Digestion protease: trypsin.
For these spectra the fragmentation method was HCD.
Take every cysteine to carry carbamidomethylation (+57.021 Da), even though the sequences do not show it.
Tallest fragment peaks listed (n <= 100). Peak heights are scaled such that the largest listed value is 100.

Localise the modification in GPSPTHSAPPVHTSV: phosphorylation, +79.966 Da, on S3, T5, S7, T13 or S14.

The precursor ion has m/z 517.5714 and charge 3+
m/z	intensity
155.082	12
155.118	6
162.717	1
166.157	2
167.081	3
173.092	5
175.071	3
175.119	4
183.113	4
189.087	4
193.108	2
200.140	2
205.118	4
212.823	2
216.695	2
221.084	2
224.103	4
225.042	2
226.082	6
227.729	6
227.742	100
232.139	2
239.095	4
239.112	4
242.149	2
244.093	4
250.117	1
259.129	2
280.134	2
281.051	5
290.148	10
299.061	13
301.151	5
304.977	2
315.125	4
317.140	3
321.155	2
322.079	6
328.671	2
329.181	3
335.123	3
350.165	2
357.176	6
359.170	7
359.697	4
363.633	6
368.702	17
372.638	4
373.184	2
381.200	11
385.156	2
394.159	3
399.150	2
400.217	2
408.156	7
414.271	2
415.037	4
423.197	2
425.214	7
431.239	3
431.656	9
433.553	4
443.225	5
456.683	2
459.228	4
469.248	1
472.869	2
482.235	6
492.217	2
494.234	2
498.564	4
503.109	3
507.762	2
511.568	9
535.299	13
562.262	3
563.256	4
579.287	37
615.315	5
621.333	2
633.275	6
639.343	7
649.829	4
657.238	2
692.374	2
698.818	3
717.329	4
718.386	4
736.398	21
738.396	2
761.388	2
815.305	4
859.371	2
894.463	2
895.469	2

Judged by b3 at 322.079 and y12^2 at 615.315, the fit is to S3 and not to T5. Localization to S3 is in line with b3 at 322.079, y12^2 at 615.315 and b6 at 657.238; localization to S7 is not. The evidence from y7^2 at 368.702, y6 at 639.343 and y7 at 736.398 fits S3 and not T13. It sits on S3: GPS[Phospho]PTHSAPPVHTSV.

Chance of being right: 0.99
Ion assignments:
736.40	y7
368.70	y7^2
155.08	b2
511.57	p-H2O^3
639.34	y6
408.16	b8^2
359.17	b8-H3PO4^2
425.21	y4-H2O
363.63	b7-H2O^2
322.08	b3
443.23	y4
615.32	y12^2
717.33	b8-H3PO4
205.12	y2
224.10	b3-H3PO4
498.56	y14^3
815.31	b8
649.83	y13-H3PO4^2
718.39	y7-H2O
372.64	b7^2
359.70	y7-H2O^2
698.82	y13^2
431.24	int. PPVH
399.15	b8-H2O^2
423.20	int. PTHS
621.33	y6-H2O
657.24	b6
494.23	int. PTHSA
894.46	y9
321.16	b4-H3PO4
456.68	b9^2
280.13	b6-H3PO4^2